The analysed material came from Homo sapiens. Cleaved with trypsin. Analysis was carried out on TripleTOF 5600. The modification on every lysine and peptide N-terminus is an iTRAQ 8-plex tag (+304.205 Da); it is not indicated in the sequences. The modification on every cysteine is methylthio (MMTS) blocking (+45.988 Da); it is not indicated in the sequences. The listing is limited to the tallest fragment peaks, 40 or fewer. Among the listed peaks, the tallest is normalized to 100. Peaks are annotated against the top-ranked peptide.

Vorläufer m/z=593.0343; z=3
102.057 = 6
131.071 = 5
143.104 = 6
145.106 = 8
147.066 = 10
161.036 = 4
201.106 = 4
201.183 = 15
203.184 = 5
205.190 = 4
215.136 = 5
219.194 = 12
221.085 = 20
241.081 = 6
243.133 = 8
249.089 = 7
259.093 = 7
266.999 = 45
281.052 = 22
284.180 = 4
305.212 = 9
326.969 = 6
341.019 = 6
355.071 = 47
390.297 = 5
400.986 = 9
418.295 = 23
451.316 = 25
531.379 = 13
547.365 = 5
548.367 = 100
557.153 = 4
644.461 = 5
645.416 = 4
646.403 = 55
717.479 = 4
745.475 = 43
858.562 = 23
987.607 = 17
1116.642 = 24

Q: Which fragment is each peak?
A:
451.316 → y1 +K
548.367 → y2 +P
418.295 → b1 +I
531.379 → b2 +L
646.403 → b3 +D
745.475 → b4 +V
858.562 → b5 +L
987.607 → b6 +E
1116.642 → b7 +E
390.297 → a1
717.479 → a4
241.081 → internal EE-H2O
243.133 → internal LE
259.093 → internal EE
305.212 → whole tag

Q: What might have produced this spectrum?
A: ILDVLEEIPK (firm, 99%)

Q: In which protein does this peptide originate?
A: NADH dehydrogenase [ubiquinone] 1 alpha subcomplex subunit 5 (NDUFA5, Q16718), residues 31 to 40.

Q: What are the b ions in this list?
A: b1, b2, b3, b4, b5, b6 and b7.

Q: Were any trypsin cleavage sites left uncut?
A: There are none.